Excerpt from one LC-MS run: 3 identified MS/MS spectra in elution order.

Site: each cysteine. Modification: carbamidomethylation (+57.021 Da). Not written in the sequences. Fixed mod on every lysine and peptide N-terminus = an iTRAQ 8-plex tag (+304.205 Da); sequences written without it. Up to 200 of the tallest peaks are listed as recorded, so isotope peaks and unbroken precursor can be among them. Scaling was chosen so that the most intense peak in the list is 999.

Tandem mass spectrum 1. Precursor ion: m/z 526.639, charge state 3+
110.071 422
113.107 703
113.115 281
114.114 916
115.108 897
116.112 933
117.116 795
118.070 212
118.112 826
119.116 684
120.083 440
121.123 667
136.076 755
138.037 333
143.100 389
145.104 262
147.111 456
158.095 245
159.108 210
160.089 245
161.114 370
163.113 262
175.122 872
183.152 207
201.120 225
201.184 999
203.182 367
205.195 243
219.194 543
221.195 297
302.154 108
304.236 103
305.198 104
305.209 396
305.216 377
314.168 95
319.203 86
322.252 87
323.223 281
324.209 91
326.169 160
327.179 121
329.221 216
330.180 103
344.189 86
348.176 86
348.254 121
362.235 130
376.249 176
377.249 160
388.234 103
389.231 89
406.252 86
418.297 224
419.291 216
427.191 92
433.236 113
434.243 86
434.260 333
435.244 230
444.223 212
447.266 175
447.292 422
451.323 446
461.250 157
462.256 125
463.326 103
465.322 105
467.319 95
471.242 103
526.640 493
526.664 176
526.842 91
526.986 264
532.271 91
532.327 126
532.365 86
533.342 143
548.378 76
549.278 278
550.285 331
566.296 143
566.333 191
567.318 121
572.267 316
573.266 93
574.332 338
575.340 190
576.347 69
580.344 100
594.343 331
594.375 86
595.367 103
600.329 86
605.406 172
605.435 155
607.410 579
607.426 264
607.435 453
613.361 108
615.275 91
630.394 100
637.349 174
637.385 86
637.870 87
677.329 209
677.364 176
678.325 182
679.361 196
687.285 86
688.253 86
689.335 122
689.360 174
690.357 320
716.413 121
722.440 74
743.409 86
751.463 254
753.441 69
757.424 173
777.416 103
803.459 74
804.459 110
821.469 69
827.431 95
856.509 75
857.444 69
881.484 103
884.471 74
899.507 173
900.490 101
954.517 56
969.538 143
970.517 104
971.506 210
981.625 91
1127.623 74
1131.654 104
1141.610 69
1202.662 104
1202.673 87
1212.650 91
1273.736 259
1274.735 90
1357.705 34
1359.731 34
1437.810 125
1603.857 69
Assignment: AAFYVDKR
Match probability: 95%
Could also be: none
Mods: only the fixed ones | Theoretical neutral mass: 1576.9187 Da | Residues the ladder does not order: F3-Y4
Annotation:
tag reporter 113.107
tag reporter 113.115
tag reporter 114.114
tag reporter 115.108
tag reporter 116.112
tag reporter 117.116
tag reporter 118.112
tag reporter 119.116
imm(Y) 136.076
y(1)-NH3+ 158.095
y(1)+ 175.122
intact tag 305.216
a(1)+ 348.254
b(1)+ 376.249
a(2)+ 419.291
b(2)+ 447.292
y(6)++ 566.333
y(2)+ 607.426
y(3)+ 722.440
b(4)+ 757.424
b(5)+ 856.509
b(6)+ 971.506
y(6)+ 1131.654
y(7)+ 1202.673

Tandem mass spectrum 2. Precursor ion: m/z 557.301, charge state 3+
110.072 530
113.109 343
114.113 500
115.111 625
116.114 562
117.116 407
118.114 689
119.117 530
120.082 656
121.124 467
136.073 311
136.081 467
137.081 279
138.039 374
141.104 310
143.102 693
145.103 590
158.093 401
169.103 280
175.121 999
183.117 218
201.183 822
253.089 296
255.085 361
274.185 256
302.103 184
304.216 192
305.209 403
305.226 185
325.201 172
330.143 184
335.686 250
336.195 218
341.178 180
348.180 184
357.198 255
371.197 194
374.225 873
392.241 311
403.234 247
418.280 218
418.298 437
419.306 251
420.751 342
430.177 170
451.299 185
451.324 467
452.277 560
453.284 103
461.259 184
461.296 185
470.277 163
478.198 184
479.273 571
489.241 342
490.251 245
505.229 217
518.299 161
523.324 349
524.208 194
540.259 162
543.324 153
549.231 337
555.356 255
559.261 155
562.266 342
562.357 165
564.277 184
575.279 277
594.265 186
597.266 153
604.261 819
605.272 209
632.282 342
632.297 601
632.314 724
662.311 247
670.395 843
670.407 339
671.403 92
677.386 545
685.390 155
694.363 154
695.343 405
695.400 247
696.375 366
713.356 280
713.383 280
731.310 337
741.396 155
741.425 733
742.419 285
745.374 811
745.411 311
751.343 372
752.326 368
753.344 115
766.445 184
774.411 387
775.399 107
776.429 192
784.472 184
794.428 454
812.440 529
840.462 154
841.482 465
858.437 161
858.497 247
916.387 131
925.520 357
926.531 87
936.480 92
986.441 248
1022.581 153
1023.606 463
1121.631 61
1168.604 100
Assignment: SSFSVIIGGDEVR
Match probability: 99%
Could also be: none
Mods: only the fixed ones | Theoretical neutral mass: 1668.8990 Da | Residues the ladder does not order: F3-S4, G9-D10
Annotation:
tag reporter 113.109
tag reporter 114.113
tag reporter 115.111
tag reporter 116.114
tag reporter 117.116
tag reporter 118.114
tag reporter 119.117
y(1)-NH3+ 158.093
y(1)+ 175.121
y(2)+ 274.185
intact tag 305.209
b(1)+ 392.241
y(3)+ 403.234
b(2)-H2O+ 461.259
b(2)+ 479.273
y(5)+ 575.279
y(6)+ 632.297
b(4)+ 713.383
y(7)+ 745.374
b(5)-H2O+ 794.428
b(5)+ 812.440
y(8)-H2O+ 840.462
b(6)+ 925.520
b(6)+ M+1 926.531

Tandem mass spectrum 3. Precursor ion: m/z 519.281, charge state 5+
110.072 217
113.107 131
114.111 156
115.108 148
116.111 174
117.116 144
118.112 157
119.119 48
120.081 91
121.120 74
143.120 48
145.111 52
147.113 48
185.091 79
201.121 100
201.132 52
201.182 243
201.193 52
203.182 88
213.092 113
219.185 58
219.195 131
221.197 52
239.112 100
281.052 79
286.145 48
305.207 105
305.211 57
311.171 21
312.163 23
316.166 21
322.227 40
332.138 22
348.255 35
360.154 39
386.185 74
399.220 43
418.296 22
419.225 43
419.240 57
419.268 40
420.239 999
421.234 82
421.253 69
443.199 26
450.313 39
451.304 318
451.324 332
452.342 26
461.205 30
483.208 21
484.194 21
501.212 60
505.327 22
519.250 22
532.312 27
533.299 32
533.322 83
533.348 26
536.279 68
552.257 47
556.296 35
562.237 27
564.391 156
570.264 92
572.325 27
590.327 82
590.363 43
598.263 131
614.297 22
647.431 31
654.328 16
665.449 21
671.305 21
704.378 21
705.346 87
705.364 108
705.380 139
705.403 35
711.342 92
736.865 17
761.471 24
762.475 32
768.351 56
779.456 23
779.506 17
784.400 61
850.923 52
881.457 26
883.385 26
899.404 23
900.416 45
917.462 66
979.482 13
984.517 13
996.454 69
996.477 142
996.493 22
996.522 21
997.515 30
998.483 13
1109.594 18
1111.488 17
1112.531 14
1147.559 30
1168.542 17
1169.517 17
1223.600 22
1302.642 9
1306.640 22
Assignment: DIGDPDFTHIGIDINTLK
Match probability: 99%
Could also be: none
Mods: only the fixed ones | Theoretical neutral mass: 2591.4056 Da | Residues the ladder does not order: G3-D4, P5-D6, F7-H9, I10-G11, I12-D13
Annotation:
imm(H) 110.072
tag reporter 113.107
tag reporter 114.111
tag reporter 115.108
tag reporter 116.111
tag reporter 117.116
tag reporter 118.112
tag reporter 119.119
tag reporter 121.120
intact tag 305.211
internal PDF 360.154
internal IGID 399.220
b(1)+ 420.239
internal HIGI 421.253
y(1)+ 451.324
internal PDFT 461.205
internal DFTH 501.212
a(2)+ 505.327
b(2)+ 533.322
y(2)+ 564.391
b(3)-H2O+ 572.325
internal PDFTH 598.263
y(3)-H2O+ 647.431
y(3)+ 665.449
b(4)+ 705.364
internal PDFTHI 711.342
b(11)++ 736.865
y(4)-H2O+ 761.471
y(4)-NH3+ 762.475
y(4)+ 779.506
b(5)-H2O+ 784.400
b(13)++ 850.923
b(6)+ 917.462
b(8)-H2O+ 1147.559
b(9)+ 1302.642

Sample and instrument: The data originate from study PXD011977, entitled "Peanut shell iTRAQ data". The sample derives from Arachis hypogaea. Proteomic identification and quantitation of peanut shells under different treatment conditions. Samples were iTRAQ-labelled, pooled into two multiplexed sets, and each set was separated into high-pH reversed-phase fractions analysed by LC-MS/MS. Sample conditions: run type: fraction series; material: shell; extract: high-pH reversed-phase peptide fraction; itraq channels: mixed treatment conditions. The protease used was trypsin. Measurements were performed with TripleTOF 5600 as the instrument.